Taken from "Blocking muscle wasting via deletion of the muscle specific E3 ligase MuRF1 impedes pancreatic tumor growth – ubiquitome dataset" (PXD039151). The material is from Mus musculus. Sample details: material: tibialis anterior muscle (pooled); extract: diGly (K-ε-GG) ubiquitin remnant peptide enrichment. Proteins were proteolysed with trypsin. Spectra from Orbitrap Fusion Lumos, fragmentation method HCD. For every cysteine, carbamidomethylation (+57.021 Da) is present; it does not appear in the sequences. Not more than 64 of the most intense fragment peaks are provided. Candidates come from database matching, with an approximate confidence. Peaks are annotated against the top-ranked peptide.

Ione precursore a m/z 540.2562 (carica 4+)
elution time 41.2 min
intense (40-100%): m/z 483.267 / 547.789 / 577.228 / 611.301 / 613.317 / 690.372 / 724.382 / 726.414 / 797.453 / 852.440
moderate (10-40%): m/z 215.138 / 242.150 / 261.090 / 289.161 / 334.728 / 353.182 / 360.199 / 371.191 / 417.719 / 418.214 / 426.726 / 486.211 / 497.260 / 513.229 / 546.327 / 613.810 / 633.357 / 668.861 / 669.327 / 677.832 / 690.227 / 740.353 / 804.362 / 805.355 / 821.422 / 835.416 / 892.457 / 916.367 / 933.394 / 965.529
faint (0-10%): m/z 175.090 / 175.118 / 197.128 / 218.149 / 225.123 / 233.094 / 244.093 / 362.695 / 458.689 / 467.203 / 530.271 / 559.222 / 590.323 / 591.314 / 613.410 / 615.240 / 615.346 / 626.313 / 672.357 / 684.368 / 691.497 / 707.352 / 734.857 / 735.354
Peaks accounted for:
m/z 175.118: y1
m/z 289.161: y2
m/z 360.199: y3
m/z 497.260: y4
m/z 611.301: y5
m/z 724.382: y6
m/z 362.695: y6++
m/z 852.440: y7
m/z 426.726: y7++
m/z 965.529: y8
m/z 483.267: y8++
m/z 547.789: y9++
m/z 613.317: y10++
m/z 677.832: y11++
m/z 734.857: y12++
m/z 577.228: b5
m/z 804.362: b7
m/z 933.394: b8
m/z 467.203: b8++
m/z 707.352: y6-NH3
m/z 835.416: y7-NH3
m/z 418.214: y7-NH3++
m/z 669.327: y11-NH3++
m/z 513.229: b5-CH4SO
m/z 559.222: b5-H2O
m/z 626.313: b6-CH4SO
m/z 740.353: b7-CH4SO
m/z 916.367: b8-NH3
m/z 458.689: b8-NH3++
m/z 233.094: internal-EM-CO
m/z 242.150: internal-IQ
m/z 244.093: internal-NE
m/z 261.090: internal-EM
m/z 353.182: internal-EIQ-H2O
m/z 371.191: internal-EIQ
m/z 735.354: y12++ M+1
Rank 1: KM(ox)EGDLNEMEIQLNHANR, very strong
PTMs: oxidation on M2
Formula: C87H144N28O32S2
Monoisotopic mass: 2156.9943 Da
Precursor error: +0.7 ppm
Bonds covered: 13 of 17
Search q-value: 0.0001
Measured neutral mass: 2156.996 Da
Residues the ladder does not order: K1-D5